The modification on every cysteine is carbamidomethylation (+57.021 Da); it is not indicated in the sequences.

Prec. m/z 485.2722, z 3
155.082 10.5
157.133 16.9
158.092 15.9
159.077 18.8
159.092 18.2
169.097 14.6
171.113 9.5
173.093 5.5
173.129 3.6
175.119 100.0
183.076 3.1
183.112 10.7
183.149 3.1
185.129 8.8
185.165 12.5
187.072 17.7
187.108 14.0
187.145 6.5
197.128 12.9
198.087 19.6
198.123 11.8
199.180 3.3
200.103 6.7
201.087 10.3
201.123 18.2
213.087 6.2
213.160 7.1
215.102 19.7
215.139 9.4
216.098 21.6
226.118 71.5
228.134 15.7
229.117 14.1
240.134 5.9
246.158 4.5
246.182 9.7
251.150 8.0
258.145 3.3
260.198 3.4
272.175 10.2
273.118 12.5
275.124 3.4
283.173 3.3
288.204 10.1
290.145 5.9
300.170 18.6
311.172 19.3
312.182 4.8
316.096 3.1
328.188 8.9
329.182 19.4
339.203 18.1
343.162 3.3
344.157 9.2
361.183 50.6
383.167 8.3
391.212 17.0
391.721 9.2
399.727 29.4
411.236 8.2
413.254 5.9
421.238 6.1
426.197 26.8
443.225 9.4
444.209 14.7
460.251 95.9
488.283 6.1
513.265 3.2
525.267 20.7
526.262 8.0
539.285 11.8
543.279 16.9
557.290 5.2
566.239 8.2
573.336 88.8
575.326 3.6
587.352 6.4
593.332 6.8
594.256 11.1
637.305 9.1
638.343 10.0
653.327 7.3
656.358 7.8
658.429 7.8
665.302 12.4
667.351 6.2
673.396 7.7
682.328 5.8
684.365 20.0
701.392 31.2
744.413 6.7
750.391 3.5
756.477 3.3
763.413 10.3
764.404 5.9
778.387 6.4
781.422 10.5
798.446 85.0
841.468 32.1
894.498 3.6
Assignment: VDLNTLPQIVADR
How sure: very strong
Modifications: none; Error: +0.8 ppm; Intensity explained: 68%; Source protein: Metallopeptidase, family M24 (SPO2857, Q5LPJ1); Species: Ruegeria pomeroyi
Annotated peaks:
* 158.092 = y1-17
* 159.077 = internal AD-28
* 171.113 = internal VA
* 175.119 = y1
* 185.165 = internal IV-28
* 187.072 = internal AD
* 187.108 = a2
* 187.145 = internal TL-28
* 197.128 = internal TL-18
* 198.087 = internal NT-18
* 198.123 = internal PQ-28
* 201.123 = internal DL-28
* 213.160 = internal IV
* 215.102 = b2
* 215.139 = internal TL
* 216.098 = internal NT
* 226.118 = internal PQ
* 228.134 = internal LN
* 229.117 = internal DL
* 273.118 = y2-17
* 290.145 = y2
* 311.172 = internal LNT-18
* 328.188 = b3
* 329.182 = internal LNT
* 339.203 = internal LPQ
* 343.162 = internal DLN
* 344.157 = y3-17
* 361.183 = y3
* 391.212 = y7-17(2+)
* 399.727 = y7(2+)
* 443.225 = y4-17
* 444.209 = internal DLNT
* 460.251 = y4
* 525.267 = b5-18
* 543.279 = b5
* 573.336 = y5
* 656.358 = b6
* 684.365 = y6-17
* 701.392 = y6
* 781.422 = y7-17
* 798.446 = y7
* 894.498 = y8-17

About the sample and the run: The study covers Alteromonas macleodii and Ruegeria pomeroyi DSS-3. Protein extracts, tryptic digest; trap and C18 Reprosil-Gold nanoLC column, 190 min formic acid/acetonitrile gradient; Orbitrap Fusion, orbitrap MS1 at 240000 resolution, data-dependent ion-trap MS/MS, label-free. Enzyme: trypsin. The experiment used Orbitrap Fusion as its mass spectrometer.